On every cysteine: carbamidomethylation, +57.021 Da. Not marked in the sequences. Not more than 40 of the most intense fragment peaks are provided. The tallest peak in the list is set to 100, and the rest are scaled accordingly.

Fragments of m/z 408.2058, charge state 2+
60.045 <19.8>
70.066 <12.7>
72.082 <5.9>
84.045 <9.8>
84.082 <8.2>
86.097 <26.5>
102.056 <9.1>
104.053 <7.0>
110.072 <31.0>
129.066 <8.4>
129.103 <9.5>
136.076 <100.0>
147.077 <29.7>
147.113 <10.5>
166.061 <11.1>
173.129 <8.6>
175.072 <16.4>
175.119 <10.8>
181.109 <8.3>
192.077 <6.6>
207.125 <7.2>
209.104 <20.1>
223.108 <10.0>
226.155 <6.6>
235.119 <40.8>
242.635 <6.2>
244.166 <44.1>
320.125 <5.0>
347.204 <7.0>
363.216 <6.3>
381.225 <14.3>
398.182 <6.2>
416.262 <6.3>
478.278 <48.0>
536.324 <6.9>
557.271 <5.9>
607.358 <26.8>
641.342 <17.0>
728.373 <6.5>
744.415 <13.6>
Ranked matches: {"SSYPHPK": "99%"}
Formula: C37H54N10O11; Bond coverage: 6 of 6; From protein: Pyruvate dehydrogenase E1 component (aceE, A0A330GE00); Organism: Enterobacter cloacae; Specificity: one end was not made by the enzyme
Fragment matches:
147.113: y(1)
244.166: y(2)
381.225: y(3)
478.278: y(4)
641.342: y(5)
728.373: y(6)
175.072: b(2)
129.103: y(1)-H2O
226.155: y(2)-H2O
363.216: y(3)-H2O
320.125: b(3)-H2O
60.045: a(1)
147.077: a(2)
207.125: PH-CO internal
235.119: PH internal
398.182: YPH internal
70.066: P immonium
84.082: K-NH3 immonium
110.072: H immonium
136.076: Y immonium

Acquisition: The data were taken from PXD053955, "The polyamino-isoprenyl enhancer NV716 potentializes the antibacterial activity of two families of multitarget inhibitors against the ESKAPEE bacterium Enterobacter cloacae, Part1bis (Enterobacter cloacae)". The material is from Enterobacter cloacae. Conditions of this sample: strain: ATCC 23355; material: cell lysate; extract: streptavidin enrichment of click-labelled proteins. Cleaved with trypsin. Acquisition was done on Q Exactive Plus. Charge deconvolution was applied to those fragments whose charge was readable.